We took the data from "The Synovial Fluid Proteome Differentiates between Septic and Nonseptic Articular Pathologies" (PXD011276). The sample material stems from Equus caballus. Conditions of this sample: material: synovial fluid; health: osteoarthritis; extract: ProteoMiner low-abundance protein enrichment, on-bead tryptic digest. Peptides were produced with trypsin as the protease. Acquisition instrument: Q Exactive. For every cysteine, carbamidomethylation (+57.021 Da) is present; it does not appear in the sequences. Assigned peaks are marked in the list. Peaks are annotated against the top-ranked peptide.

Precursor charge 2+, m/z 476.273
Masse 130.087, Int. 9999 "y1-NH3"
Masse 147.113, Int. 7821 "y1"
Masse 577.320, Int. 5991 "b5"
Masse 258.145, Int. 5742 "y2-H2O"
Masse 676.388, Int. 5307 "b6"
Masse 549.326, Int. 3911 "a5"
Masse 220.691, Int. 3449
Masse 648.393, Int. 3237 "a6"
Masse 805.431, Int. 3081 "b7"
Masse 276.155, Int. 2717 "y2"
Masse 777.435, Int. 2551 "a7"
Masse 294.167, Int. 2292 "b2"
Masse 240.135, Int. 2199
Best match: HRSPVVEK - high
Calculated monoisotopic mass: 950.5298 Da; Cleavages seen: 4 of 7; Source protein: Interstitial collagenase (MMP1, Q9XSZ5); Residues: 56-63; Taxon: Equus caballus; Observed mass: 950.531 Da; Residues whose order the peaks leave open: H1-R2, S3-V5